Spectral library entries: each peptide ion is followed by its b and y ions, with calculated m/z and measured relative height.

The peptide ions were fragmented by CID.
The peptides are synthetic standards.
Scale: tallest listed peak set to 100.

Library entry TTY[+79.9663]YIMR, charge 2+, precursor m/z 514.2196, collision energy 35
(175.119) 12 y1
(203.103) 15 b2
(306.159) 15 y2
(419.243) 9 y3
(446.132) 5 b3
(463.696) 20 y6++
(582.307) 21 y4
(609.196) 5 b4
(722.280) 6 b5
(825.336) 100 y5
(853.320) 5 b6
(926.384) 5 y6

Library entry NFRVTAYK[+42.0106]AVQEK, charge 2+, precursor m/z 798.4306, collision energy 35
(262.119) 2 b2
(276.155) 11 y2
(345.190) 4 b6++
(372.716) 2 y6++
(404.214) 17 y3
(418.220) 15 b3
(454.248) 5 y7++
(503.282) 27 y4
(511.775) 14 b8++
(517.288) 5 b4
(540.290) 2 y9++
(547.293) 20 b9++
(574.320) 38 y5
(596.827) 21 b10++
(618.336) 3 b5
(660.857) 16 b11++
(667.875) 68 y11++
(689.373) 36 b6
(725.378) 24 b12++
(741.409) 16 y12++
(744.425) 37 y6
(852.436) 42 b7
(907.488) 26 y7
(978.525) 13 y8
(1022.542) 64 b8
(1079.573) 14 y9
(1093.579) 56 b9
(1178.642) 16 y10
(1192.647) 100 b10
(1320.706) 68 b11
(1334.743) 3 y11
(1449.749) 52 b12

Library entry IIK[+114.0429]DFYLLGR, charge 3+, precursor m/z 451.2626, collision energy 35
(173.116) 2 y3++
(175.119) 2 y1
(227.175) 15 b2
(229.658) 15 y4++
(232.140) 49 y2
(235.160) 2 b3++
(311.190) 10 y5++
(345.224) 100 y3
(366.208) 5 b5++
(384.724) 3 y6++
(442.237) 2 y7++
(458.309) 62 y4
(469.313) 2 b3
(504.282) 68 b7++
(560.824) 22 b8++
(563.306) 81 y8++
(584.340) 3 b4
(619.848) 10 y9++
(621.372) 9 y5
(731.409) 9 b5
(894.472) 20 b6
(1007.556) 7 b7

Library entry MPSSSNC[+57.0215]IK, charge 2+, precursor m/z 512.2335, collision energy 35
(229.101) 8 b2
(316.133) 3 b3
(398.187) 2 y7++
(403.165) 1 b4
(446.713) 100 y8++
(490.197) 2 b5
(534.270) 3 y4
(621.302) 9 y5
(708.334) 10 y6
(764.270) 2 b7
(795.367) 37 y7
(877.354) 3 b8
(892.419) 39 y8

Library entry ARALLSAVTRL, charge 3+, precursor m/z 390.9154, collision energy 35
(132.102) 5 y1
(244.663) 35 y4++
(263.179) 10 b5++
(280.182) 31 y5++
(288.203) 14 y2
(306.695) 21 b6++
(323.698) 42 y6++
(342.214) 90 b7++
(380.240) 4 y7++
(389.251) 6 y3
(391.748) 2 b8++
(412.267) 7 b4
(442.272) 27 b9++
(488.319) 100 y4
(520.322) 61 b10++
(525.351) 39 b5
(559.356) 18 y5
(612.383) 26 b6
(646.388) 11 y6
(683.420) 36 b7